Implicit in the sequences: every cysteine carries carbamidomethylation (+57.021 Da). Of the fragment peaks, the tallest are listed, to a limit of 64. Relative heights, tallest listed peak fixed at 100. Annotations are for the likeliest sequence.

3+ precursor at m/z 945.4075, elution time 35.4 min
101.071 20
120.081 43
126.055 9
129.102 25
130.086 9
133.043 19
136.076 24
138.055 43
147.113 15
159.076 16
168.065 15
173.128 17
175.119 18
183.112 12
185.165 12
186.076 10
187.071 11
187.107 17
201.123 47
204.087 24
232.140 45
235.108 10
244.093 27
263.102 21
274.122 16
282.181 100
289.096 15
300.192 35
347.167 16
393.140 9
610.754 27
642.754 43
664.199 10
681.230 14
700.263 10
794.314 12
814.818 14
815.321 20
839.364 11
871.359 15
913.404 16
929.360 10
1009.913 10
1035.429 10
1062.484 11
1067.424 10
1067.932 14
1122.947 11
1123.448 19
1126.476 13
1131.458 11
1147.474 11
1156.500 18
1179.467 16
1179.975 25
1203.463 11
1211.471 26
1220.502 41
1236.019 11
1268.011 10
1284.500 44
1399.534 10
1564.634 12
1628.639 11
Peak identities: 175.119 y1 +R | 232.140 y2 +G | 347.167 y3 +D | 929.360 y7 | 1284.500 y10 +PEE | 642.754 y10 2+ | 1399.534 y11 +D | 700.263 y11 2+ | 1628.639 y13 +TQ | 814.818 y13 2+ | 871.359 y14 2+ +L | 1009.913 y16 2+ +NY | 1067.424 y17 2+ +D | 1131.458 y18 2+ +Q | 1211.471 y19 2+ +C | 1268.011 y20 2+ +L | 201.123 b2 +LS | 300.192 b3 +V | 1123.448 y9-CH4SO | 1220.502 y10-CH4SO | 610.754 y10-CH4SO 2+ | 1564.634 y13-CH4SO | 839.364 y14-CH4SO 2+ | 1035.429 y17-CH4SO 2+ | 1122.947 y18-NH3 2+ | 1179.467 y19-CH4SO 2+ | 183.112 b2-H2O | 282.181 b3-H2O | 913.404 b8-NH3 | 1236.019 b20-NH3 2+ | 173.128 a2 | 187.107 SV internal | 244.093 QD internal | 274.122 LC internal | 289.096 CQ internal | 393.140 DNY internal | 101.071 Imm-Q | 133.043 Imm-C(cam) | 136.076 Imm-Y | 815.321 y13 2+ 13C | 1067.932 y17 2+ 13C | 1179.975 y19-CH4SO 2+ 13C
Candidate peptides:
1. LSVLCQDNYLTQDPEEM[Oxidation]M[Oxidation]CKDGR	99%
Modified residues: oxidation on M17 and oxidation on M18 | Source protein: Complement factor H-related protein C (Cfhr4, Q0KHD3) | Measured neutral mass: 2833.201 Da | Residues the ladder does not order: L1-S2, N8-Y9, T11-Q12, P14-E16, M17-K20

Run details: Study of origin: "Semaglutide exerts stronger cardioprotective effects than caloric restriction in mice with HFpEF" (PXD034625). Organism of origin: Mus musculus. Conditions of this sample: material: blood plasma. The peptides come from proteins digested with trypsin. The fragmentation method was HCD.